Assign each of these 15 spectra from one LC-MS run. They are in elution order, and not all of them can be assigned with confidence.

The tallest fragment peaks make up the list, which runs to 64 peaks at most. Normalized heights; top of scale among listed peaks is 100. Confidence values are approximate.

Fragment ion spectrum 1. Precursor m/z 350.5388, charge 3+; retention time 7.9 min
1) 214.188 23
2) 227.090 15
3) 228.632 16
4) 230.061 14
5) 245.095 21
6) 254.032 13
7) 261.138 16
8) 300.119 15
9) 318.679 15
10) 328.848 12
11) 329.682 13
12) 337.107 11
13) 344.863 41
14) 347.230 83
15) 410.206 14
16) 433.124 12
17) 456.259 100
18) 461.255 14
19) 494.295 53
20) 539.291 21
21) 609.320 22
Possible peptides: {"KKPSDFK(lac)K": 0.45, "KKPSDFKK(lac)": 0.45}
Too few site-determining ions to place the modification firmly.
Ions assigned, taking the likeliest candidate:
internal-PSD	300.119
precursor-NH3^3+	344.863
y2	347.230
y7^2+	461.255
y3	494.295
b5-NH3	539.291
y4	609.320

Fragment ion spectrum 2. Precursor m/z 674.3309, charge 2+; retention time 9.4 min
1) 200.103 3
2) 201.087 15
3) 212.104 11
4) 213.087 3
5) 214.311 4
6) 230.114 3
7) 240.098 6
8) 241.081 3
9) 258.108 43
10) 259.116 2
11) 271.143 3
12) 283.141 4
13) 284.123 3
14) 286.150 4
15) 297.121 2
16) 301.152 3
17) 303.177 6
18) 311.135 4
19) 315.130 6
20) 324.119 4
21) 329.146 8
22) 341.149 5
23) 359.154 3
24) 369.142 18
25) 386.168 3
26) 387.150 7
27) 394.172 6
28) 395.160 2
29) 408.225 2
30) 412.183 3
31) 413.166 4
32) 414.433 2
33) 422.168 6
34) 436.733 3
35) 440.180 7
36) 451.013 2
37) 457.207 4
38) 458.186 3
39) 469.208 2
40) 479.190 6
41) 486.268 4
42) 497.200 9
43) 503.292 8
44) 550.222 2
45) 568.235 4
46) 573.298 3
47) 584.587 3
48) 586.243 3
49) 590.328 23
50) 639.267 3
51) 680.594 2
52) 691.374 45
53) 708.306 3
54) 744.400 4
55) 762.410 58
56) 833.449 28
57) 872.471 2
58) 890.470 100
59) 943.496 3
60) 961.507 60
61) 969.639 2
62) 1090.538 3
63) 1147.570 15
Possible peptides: {"EAGEAGAATSK(lac)QR": 0.90}
Ions assigned:
internal-AGA	200.103
b2	201.087
a3	230.114
b3-H2O	240.098
b3	258.108
y2-NH3	286.150
internal-GAAT	301.152
y2	303.177
internal-GEAG	315.130
internal-AGEA	329.146
a4	359.154
b4-H2O	369.142
b4	387.150
y7-H2O^2+	408.225
y8-H2O^2+	436.733
b5-H2O	440.180
b5	458.186
y3-NH3	486.268
b6-H2O	497.200
y3	503.292
b7-H2O	568.235
y4-NH3	573.298
b7	586.243
y4	590.328
b8-H2O	639.267
y5	691.374
y6-H2O	744.400
y6	762.410
y7	833.449
y8	890.470
y9-H2O	943.496
y9	961.507
y10	1090.538
y11	1147.570

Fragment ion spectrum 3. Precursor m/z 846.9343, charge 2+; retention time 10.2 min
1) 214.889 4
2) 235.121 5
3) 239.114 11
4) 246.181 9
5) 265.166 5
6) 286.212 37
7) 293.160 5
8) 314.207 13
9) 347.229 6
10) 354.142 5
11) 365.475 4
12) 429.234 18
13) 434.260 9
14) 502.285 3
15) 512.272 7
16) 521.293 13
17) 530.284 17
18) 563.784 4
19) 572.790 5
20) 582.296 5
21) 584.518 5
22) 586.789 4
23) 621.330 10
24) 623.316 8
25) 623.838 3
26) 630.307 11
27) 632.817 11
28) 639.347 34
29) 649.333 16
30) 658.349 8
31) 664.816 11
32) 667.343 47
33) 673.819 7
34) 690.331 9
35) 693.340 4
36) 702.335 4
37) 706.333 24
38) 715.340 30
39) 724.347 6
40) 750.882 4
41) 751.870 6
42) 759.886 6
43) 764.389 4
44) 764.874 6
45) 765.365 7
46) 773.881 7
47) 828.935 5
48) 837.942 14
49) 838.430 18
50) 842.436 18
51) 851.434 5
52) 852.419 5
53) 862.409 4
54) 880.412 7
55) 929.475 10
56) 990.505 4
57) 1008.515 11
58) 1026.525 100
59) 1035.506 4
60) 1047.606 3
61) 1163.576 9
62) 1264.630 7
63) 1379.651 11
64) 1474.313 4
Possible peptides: {"K(lac)IDTHPSPSHSSTVK": 0.75}
Ions assigned:
internal-HP	235.121
internal-TH	239.114
y2	246.181
a2	286.212
b2	314.207
y3	347.229
internal-DTH	354.142
b3	429.234
y4	434.260
a4	502.285
b4-H2O	512.272
y5	521.293
b4	530.284
y11^2+	582.296
b10^2+	586.789
b11^2+	630.307
y12^2+	632.817
a5	639.347
b5-H2O	649.333
y6	658.349
b12-H2O^2+	664.816
b5	667.343
b12^2+	673.819
y13^2+	690.331
b13-H2O^2+	715.340
b13^2+	724.347
b6	764.389
b14-H2O^2+	764.874
b14-NH3^2+	765.365
b14^2+	773.881
precursor-H2O^2+	837.942
precursor-NH3^2+	838.430
y8	842.436
b7	851.434
y9	929.475
y10-H2O	1008.515
y10	1026.525
b9	1035.506
y11	1163.576
y12	1264.630
y13	1379.651

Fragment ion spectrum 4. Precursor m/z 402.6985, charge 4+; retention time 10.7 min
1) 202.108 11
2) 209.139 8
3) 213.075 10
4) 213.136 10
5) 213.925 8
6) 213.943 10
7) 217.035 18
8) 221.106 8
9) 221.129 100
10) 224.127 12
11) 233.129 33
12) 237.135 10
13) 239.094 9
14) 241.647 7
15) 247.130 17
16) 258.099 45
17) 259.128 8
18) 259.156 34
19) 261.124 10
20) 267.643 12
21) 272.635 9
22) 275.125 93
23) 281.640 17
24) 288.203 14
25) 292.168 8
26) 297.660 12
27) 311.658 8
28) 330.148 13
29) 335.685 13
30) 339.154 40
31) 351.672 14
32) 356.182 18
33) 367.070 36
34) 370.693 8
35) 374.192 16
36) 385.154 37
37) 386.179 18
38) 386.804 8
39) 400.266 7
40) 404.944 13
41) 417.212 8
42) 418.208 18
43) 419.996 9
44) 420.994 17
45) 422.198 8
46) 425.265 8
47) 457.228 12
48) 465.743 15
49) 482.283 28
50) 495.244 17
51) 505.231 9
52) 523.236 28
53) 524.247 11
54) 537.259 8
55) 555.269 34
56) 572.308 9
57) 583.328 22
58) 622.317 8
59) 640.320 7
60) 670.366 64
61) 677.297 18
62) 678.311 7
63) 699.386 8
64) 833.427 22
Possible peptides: {"HHK(lac)SDPYSTGHLR selected as M+1": 0.90}
Ions assigned:
y3^2+	213.136
y6^3+	224.127
y4-NH3^2+	233.129
y4^2+	241.647
a2	247.130
internal-PY	261.124
b4-H2O^2+	272.635
b2	275.125
b4^2+	281.640
y2	288.203
y5^2+	292.168
b5-H2O^2+	330.148
y6^2+	335.685
b5^2+	339.154
y7^2+	417.212
y3	425.265
b3-H2O	457.228
y8^2+	465.743
y4	482.283
y5	583.328
y6	670.366
b5	677.297
y7	833.427

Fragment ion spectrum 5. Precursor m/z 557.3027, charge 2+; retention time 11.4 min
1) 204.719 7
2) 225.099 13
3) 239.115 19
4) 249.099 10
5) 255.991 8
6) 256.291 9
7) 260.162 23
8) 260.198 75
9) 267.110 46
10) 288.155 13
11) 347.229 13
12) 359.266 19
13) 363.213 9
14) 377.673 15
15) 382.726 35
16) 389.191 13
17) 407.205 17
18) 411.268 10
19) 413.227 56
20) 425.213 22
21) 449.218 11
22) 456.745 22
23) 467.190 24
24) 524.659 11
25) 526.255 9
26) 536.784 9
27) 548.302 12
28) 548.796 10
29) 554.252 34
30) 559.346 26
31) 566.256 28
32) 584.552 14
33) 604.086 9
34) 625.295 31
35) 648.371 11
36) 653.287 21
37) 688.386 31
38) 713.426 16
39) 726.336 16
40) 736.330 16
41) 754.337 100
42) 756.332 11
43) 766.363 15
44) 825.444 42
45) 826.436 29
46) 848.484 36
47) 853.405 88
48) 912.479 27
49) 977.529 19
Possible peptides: {"K(lac)SHEAEVLK selected as M+1": 0.90}
Ions assigned:
internal-SH	225.099
internal-HE-CO	239.115
internal-HE-H2O	249.099
a2	260.162
y2	260.198
internal-HE	267.110
b2	288.155
y3	359.266
b6^2+	377.673
b3-H2O	407.205
y7^2+	413.227
b3	425.213
y8^2+	456.745
internal-HEAE	467.190
b4	554.252
y5	559.346
b5	625.295
y6	688.386
b6-H2O	736.330
b6	754.337
y7	825.444
b7	853.405
y8	912.479

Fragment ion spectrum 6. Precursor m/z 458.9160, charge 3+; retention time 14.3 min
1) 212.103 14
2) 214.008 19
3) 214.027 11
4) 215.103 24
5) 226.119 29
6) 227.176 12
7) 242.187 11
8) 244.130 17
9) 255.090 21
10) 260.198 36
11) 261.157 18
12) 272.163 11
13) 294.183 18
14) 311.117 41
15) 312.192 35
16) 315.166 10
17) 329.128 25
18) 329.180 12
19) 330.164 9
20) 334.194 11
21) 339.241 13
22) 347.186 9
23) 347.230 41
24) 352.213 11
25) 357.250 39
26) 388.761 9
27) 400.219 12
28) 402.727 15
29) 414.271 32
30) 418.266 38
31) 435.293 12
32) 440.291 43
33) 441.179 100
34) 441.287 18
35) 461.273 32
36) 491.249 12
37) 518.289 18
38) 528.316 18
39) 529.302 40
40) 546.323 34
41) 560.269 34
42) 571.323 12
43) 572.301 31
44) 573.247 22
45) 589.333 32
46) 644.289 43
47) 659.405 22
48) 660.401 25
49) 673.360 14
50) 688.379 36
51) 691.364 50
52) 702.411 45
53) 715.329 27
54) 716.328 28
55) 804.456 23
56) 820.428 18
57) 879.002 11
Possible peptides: {"KAEEDAALQAK(lac)K selected as M+1": 0.65, "KAEEDAALQAKK(lac) selected as M+1": 0.10}
Too few site-determining ions to place the modification firmly.
Ions assigned, taking the likeliest candidate:
b3	329.180
y2	347.230
y3	418.266
y4-H2O	528.316
y4-NH3	529.302
y4	546.323
b5	573.247
b6	644.289
y5	659.405
b7	715.329
b7 M+1	716.328

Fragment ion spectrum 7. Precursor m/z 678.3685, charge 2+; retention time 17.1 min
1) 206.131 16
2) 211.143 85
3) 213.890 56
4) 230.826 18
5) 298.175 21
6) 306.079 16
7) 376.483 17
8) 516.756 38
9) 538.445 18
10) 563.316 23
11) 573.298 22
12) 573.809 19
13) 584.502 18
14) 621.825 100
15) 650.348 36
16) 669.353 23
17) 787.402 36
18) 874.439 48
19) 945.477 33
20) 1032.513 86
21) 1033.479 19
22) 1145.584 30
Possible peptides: {"LPISASHSSK(lac)TR": 0.75}
Ions assigned:
b2	211.143
internal-PIS	298.175
y9^2+	516.756
y4	563.316
y10^2+	573.298
y11^2+	621.825
y5	650.348
precursor-H2O^2+	669.353
y6	787.402
y7	874.439
y8	945.477
y9	1032.513
y10	1145.584

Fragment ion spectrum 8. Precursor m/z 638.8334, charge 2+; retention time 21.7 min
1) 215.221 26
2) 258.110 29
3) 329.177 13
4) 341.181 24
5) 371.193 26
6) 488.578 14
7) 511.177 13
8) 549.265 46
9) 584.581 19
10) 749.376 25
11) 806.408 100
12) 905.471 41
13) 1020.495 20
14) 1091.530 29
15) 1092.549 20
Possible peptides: {"LAADVGK(lac)SGTER selected as M+1": 0.90}
Ions assigned:
internal-AAD	258.110
b4	371.193
y5	549.265
y6	749.376
y7	806.408
y8	905.471
y9	1020.495
y10	1091.530

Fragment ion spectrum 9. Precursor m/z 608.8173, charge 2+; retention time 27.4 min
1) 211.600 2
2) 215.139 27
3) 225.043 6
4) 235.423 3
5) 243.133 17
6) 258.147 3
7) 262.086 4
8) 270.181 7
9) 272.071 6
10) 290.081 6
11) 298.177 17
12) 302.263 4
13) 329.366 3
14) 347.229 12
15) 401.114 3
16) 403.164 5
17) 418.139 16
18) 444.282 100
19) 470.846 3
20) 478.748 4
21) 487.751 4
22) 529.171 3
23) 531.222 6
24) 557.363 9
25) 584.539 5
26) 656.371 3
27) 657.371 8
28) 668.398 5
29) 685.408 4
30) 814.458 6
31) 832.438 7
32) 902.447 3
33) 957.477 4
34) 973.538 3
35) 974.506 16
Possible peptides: {"LEC(cam)EQIPK(lac)K": 0.85}
Ions assigned:
a2	215.139
b2	243.133
internal-EC(cam)-CO	262.086
internal-PK(lac)-CO	270.181
internal-EC(cam)-H2O	272.071
internal-EC(cam)	290.081
internal-PK(lac)	298.177
y2	347.229
b3	403.164
internal-C(cam)EQ	418.139
y3	444.282
y7-H2O^2+	478.748
y7^2+	487.751
internal-C(cam)EQI	531.222
y4	557.363
y5-NH3	668.398
y6	814.458
y7-NH3	957.477
y7	974.506

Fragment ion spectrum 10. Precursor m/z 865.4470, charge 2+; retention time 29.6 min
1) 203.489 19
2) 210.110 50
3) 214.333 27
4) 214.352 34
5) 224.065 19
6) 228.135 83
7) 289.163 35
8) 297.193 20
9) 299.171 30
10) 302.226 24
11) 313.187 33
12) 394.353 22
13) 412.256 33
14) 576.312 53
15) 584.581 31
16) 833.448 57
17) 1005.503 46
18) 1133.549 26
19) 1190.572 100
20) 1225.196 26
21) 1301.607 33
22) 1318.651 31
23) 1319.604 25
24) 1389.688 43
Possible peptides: {"GAVLAQGQGDGTVSK(lac)GGR": 0.90}
Ions assigned:
b3	228.135
y3	289.163
internal-LAQ	313.187
b5	412.256
y5	576.312
y8	833.448
y10	1005.503
y11	1133.549
y12	1190.572
y13-NH3	1301.607
y13	1318.651
y14	1389.688

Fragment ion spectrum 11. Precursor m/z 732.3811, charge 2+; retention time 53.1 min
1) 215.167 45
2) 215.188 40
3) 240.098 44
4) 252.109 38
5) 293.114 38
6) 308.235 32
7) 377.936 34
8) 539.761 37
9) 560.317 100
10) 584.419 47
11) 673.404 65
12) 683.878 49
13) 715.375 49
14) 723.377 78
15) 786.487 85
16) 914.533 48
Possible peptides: {"QEYEQLIAK(lac)NR": 0.40}
Ions assigned:
b2-H2O	240.098
internal-EY	293.114
y4	560.317
y5	673.404
precursor-H2O^2+	723.377
y6	786.487
y7	914.533

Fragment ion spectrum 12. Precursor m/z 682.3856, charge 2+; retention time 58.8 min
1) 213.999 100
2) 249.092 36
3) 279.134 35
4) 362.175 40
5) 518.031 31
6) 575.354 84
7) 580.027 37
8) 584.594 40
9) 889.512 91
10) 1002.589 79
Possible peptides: {"LTM(ox)LNTVSK(lac)IR": 0.40}
Ions assigned:
internal-TM(ox)	249.092
b3	362.175
y4	575.354
y7	889.512
y8	1002.589

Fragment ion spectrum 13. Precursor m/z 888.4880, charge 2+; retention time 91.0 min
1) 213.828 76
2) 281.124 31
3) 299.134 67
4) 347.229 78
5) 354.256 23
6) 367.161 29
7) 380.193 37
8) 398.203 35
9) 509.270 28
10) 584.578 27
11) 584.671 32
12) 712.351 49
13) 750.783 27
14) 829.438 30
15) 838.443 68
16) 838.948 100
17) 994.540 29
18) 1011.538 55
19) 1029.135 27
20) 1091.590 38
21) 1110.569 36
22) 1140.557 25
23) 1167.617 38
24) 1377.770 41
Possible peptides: {"VPGGSPLGVSLVYSDK(lac)K selected as M+1": 0.30, "VPGGSPLGVSLVYSDKK(lac) selected as M+1": 0.10}
Too few site-determining ions to place the modification firmly.
Ions assigned, taking the likeliest candidate:
internal-PGGS	299.134
y2	347.229
b5-H2O	380.193
b5	398.203
internal-PGGSPL	509.270
y5	712.351
y16-H2O^2+	829.438
y16^2+	838.443
y16^2+ M+1	838.948
y8	1011.538
y10	1167.617
y12	1377.770

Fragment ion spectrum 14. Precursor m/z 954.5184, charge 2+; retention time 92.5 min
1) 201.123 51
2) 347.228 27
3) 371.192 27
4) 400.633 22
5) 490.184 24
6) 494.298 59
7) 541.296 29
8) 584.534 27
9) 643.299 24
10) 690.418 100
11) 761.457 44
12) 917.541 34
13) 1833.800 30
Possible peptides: {"TVTSLGVM(ox)ADGVAPVFK(lac)K": 0.40}
Ions assigned:
b2	201.123
y2	347.228
b4-H2O	371.192
y3	494.298
b6-H2O	541.296
y5	690.418
y6	761.457
y8	917.541

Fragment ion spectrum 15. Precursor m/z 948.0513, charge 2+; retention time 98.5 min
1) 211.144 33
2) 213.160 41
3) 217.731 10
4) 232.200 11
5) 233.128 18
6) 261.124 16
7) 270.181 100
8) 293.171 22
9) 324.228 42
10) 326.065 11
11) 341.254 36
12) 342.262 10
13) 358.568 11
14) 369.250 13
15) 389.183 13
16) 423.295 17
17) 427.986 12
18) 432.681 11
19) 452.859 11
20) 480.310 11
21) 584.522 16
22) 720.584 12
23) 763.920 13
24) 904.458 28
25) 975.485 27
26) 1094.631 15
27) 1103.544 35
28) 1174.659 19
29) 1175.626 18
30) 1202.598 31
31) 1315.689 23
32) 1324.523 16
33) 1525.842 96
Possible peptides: {"VLGVPIIVQASQAEK(lac)NR selected as M+1": 0.90}
Ions assigned:
internal-PI	211.144
b2	213.160
b3	270.181
internal-PII	324.228
a4	341.254
b4	369.250
internal-VPII	423.295
y7	904.458
y8	975.485
y9	1103.544
y10	1202.598
y11	1315.689
y13	1525.842

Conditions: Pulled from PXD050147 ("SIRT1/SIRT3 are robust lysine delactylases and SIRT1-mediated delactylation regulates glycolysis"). The sample analysed here came from Homo sapiens. Experimental condition: strain: HepG2; material: cells; health: hepatoblastoma; genotype: SIRT1 knockout; extract: lysine lactylation peptide enrichment (pan anti-Kla). enzyme=trypsin. Recorded with HCD fragmentation (instrument: Q Exactive HF).